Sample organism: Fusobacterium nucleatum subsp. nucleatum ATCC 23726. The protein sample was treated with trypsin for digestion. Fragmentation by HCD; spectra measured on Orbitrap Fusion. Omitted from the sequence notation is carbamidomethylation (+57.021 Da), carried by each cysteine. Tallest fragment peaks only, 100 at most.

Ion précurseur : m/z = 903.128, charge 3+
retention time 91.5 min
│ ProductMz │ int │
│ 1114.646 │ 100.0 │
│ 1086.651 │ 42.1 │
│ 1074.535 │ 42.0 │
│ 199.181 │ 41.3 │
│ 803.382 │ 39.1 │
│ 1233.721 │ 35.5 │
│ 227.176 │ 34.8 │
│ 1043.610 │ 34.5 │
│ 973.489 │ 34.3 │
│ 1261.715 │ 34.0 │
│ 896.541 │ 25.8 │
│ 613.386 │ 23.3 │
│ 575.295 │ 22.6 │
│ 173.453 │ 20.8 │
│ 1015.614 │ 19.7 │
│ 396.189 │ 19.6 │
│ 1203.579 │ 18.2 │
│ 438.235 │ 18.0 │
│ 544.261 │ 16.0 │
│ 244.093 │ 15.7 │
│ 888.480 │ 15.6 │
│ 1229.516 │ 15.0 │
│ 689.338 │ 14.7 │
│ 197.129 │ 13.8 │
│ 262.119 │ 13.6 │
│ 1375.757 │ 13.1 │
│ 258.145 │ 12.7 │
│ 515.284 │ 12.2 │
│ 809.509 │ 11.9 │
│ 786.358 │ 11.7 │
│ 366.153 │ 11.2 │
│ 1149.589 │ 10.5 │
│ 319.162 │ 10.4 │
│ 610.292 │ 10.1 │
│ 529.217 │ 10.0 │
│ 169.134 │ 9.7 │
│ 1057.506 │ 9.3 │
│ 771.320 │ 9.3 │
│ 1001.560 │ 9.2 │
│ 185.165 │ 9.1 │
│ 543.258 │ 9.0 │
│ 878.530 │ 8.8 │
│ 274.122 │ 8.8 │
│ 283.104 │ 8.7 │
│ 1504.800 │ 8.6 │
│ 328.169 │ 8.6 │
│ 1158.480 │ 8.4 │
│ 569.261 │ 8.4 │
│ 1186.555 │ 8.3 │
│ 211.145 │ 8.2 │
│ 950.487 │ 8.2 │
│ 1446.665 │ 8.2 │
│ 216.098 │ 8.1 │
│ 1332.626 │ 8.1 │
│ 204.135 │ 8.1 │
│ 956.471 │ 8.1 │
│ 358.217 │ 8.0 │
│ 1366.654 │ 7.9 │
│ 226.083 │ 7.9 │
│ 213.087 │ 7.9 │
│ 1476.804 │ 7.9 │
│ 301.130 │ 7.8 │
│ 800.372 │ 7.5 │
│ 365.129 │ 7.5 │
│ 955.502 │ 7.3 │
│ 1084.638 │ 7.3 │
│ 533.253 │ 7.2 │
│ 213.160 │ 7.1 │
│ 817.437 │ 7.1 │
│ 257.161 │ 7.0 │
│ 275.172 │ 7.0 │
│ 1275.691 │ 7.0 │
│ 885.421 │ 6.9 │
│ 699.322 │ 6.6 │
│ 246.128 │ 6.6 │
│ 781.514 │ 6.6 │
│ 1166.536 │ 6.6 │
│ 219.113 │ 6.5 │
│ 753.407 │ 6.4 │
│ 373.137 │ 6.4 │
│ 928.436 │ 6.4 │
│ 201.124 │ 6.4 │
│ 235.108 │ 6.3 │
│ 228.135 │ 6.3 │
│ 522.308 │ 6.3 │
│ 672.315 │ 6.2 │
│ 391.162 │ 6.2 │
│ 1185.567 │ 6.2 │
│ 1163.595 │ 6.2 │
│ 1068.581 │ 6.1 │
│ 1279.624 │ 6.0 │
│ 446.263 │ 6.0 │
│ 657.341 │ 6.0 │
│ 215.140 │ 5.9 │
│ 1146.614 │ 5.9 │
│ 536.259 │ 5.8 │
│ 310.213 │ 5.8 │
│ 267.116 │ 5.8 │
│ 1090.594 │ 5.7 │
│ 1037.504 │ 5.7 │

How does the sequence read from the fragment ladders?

The precursor appears at m/z 903.128 with charge 3+; its neutral mass is 2706.362 Da.

The y-ion series, read from the C-terminus, with a start of 19.018 (water plus a proton):
y2 275.172: +256.154 = perhaps K + Q (order unknown)
y3 438.235: +163.063 = Y
y4 575.295: +137.060 = H
y5 689.338: +114.043 = N
y6 803.382: +114.044 = N
y8 973.489: +170.107 = perhaps A + V, or G + L/I (order unknown)
y9 1074.535: +101.046 = T
y10 1203.579: +129.044 = E
y11 1332.626: +129.047 = E
y12 1446.665: +114.039 = N
Difference between MH+ and the last y ion: 1260.70 = unidentified residues

With a proton (1.007) as the starting point, the b ladder from the N-terminus reads:
b2 227.176: +226.169 = tentatively L/I + L/I
b3 358.217: +131.041 = M
b5 613.386: +255.169 = perhaps R + V (order unknown)
b7 809.509: +196.123 = perhaps P + V (order unknown)
b8 896.541: +87.032 = S
b9 1043.610: +147.069 = F
b10 1114.646: +71.036 = A
b11 1261.715: +147.069 = F
b12 1375.757: +114.042 = N
b13 1504.800: +129.043 = E

So far the sequence reads {226.169}M{255.169}{196.123}SFAFNEET{170.107}NNHY{256.154}, with masses in place of the unread parts.

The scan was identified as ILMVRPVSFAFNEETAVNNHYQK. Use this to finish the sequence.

Gap 226.169 -> IL (226.168)
Gap 255.169 -> VR (255.170)
Gap 196.123 -> PV (196.121)
Gap 170.107 -> AV (170.106)
Gap 256.154 -> QK (256.154)
Whole peptide: calculated 2706.359 Da, measured 2706.362.

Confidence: 0.99
Assignments: internal PV-CO 169.134, internal PV 197.129, a2 199.181, internal NE-CO 216.098, internal FA 219.113, internal NE-H2O 226.083, b2 227.176, internal SF 235.108, internal NE 244.093, y2-H2O 257.161, y2-NH3 258.145, internal FN 262.119, y2 275.172, internal HY 301.130, b3 358.217, internal NNH 366.153, internal NEE 373.137, internal FNE 391.162, y3 438.235, b9²⁺ 522.308, internal NNHY 529.217, y4 575.295, b5 613.386, y5-NH3 672.315, y5 689.338, a7 781.514, y6-NH3 786.358, y6 803.382, b7 809.509, b8-H2O 878.530, y7-NH3 885.421, b8 896.541, y8 973.489, a9 1015.614, b9 1043.610, y9-NH3 1057.506, y9 1074.535, a10 1086.651, b10 1114.646, y10-H2O 1185.567, y10-NH3 1186.555, y10 1203.579, a11 1233.721, b11 1261.715, y11 1332.626, b12 1375.757, y12 1446.665, a13 1476.804, b13 1504.800